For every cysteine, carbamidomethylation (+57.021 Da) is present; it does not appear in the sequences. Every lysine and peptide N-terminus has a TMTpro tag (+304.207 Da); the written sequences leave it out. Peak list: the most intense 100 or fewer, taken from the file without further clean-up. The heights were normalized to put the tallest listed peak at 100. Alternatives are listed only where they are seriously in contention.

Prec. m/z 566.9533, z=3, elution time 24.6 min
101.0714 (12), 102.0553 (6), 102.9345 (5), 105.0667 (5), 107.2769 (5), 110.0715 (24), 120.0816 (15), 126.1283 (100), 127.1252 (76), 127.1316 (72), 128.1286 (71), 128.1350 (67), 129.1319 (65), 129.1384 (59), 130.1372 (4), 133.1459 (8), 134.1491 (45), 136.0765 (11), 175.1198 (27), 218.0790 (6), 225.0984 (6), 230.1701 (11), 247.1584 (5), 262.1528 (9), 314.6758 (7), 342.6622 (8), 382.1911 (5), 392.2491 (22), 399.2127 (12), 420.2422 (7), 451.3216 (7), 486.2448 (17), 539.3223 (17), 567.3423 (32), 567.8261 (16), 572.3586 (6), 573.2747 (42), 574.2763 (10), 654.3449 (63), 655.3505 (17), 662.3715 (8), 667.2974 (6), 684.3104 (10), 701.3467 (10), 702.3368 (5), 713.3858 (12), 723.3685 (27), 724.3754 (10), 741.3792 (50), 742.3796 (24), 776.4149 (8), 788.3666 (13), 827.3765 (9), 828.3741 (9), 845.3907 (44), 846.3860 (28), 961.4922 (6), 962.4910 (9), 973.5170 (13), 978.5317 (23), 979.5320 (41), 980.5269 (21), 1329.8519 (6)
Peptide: SFDSLGSQSSHSR - near certain
Modifications: only the fixed ones | Elemental formula: C64[13C]7H112N20[15N]2O26 | Calculated mass: 1697.8294 Da | Precursor error: +5.1 ppm | Bonds covered: 11 of 12 | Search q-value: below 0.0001 | Protein: Rho guanine nucleotide exchange factor 7 (Arhgef7, Q9ES28) | Position in protein: 132-144 | Taxon: Mus musculus | Observed mass: 1697.838 Da | Order taken from the database: S7-Q8
Identified fragments: {"101.07": "imm(Q)", "110.07": "imm(H)", "120.08": "imm(F)", "126.13": "reporter ion", "127.13": "reporter ion", "127.13": "reporter ion", "128.13": "reporter ion", "128.14": "reporter ion", "129.13": "reporter ion", "129.14": "reporter ion", "130.14": "reporter ion", "133.15": "reporter ion", "134.15": "reporter ion", "175.12": "y1", "225.10": "int(SH)", "262.15": "y2", "342.66": "y6-NH3++", "392.25": "b1", "399.21": "y3", "486.24": "y4", "539.32": "b2", "573.27": "y5", "574.28": "y5 isotope", "654.34": "b3", "655.35": "b3 isotope", "684.31": "y6-NH3", "713.39": "a4", "723.37": "b4-H2O", "724.38": "b4-H2O isotope", "741.38": "b4", "742.38": "b4 isotope", "788.37": "y7", "827.38": "y8-H2O", "828.37": "y8-H2O isotope", "845.39": "y8"}

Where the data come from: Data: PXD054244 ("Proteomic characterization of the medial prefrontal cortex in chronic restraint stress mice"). The sample analysed here came from Mus musculus. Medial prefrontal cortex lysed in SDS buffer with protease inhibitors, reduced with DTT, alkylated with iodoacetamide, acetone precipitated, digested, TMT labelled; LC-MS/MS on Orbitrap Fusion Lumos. Sample conditions: material: medial prefrontal cortex. The protease used was trypsin. Recorded on Orbitrap Fusion Lumos.